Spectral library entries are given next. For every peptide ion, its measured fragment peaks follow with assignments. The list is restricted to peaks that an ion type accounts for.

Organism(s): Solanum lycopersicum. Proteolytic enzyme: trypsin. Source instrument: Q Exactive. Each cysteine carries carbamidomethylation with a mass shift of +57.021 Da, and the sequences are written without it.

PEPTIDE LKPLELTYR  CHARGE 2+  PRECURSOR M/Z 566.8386
136.0757 15 immonium Y
158.0923 1 y1-NH3
175.1188 10 y1
225.1605 1 b2-NH3
242.1863 3 b2
340.1871 7 int PLE
439.2286 4 y3
446.2504 15 y7^2
453.2732 2 int PLEL
552.3155 11 y4
681.3558 23 y5
794.4412 18 y6
874.4698 3 y7-NH3
891.4932 100 y7
Confidence in the match: very high, 99%

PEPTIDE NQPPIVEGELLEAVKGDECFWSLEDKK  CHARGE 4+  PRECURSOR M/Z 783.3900
120.0814 48 immonium F
129.1024 83 y1-H2O
130.0866 9 y1-NH3
147.1129 8 y1
159.0921 59 immonium W
173.1286 9 int SL-CO
183.1497 38 int PI-CO
201.1241 8 int SL
211.1446 31 int PI
226.0825 78 b2-NH3
243.1088 100 b2
275.2081 48 y2
308.1976 12 int PPI
340.1625 9 b3
390.2356 11 y3
407.2651 20 int PPIV
519.2808 8 y4
632.3693 17 y5
719.3937 71 y6
821.3884 30 y13^2
870.9239 9 y14^2
905.4781 40 y7
931.1421 9 y24^3
931.4693 28 y24^3 isotope
963.4954 78 y25^3
970.9592 21 y16^2
1027.5046 17 y17^2
1052.5375 11 y8
1077.5807 30 b10
1177.0801 10 y20^2
1291.1219 26 y22^2
1513.6807 38 y12
1514.6714 51 y12 isotope
1641.7704 10 y13
Confidence in the match: very high, 99%